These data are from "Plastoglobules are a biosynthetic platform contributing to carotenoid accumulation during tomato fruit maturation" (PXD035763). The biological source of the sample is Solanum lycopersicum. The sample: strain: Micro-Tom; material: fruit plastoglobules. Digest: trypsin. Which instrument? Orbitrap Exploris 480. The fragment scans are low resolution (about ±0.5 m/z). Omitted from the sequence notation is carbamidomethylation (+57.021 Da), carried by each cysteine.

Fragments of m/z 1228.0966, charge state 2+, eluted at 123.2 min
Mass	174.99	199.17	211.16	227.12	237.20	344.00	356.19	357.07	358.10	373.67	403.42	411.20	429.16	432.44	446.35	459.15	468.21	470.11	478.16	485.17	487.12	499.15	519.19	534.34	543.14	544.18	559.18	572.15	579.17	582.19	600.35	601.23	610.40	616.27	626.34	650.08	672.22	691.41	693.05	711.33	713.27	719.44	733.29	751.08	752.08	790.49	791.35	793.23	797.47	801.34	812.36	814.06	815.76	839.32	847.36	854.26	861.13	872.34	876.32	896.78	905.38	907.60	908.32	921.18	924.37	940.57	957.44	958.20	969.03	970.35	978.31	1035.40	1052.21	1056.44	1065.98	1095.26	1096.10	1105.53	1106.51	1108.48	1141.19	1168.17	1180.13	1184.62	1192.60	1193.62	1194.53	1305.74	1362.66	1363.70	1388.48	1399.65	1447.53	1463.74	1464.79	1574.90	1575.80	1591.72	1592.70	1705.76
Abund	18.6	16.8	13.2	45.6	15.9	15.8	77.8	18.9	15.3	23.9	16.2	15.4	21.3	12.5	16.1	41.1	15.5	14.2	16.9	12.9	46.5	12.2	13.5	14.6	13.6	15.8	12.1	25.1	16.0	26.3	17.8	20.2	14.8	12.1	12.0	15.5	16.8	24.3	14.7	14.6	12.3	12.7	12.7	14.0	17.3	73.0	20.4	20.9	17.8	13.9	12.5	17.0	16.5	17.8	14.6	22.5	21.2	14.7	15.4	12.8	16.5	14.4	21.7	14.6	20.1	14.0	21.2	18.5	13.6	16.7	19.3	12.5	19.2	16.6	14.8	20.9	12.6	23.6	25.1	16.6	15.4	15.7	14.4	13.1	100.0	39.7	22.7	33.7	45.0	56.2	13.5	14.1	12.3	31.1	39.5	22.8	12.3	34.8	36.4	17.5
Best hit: IETSLGYGMGALRM[+15.9949]SVTGGVM[+15.9949]HR (likely); IETSLGYGM[+15.9949]GALRMSVTGGVM[+15.9949]HR (long shot)
Protein match: Uncharacterized protein (K4AV58)
Residues: 59-81
Taxon: Solanum lycopersicum
Peak assignments (best match): 174.99 is y1, 459.15 is y3, 672.22 is y6, 872.34 is y8, 1106.51 is y10, 344.00 is b3, 544.18 is b5, 601.23 is b6, 924.37 is a9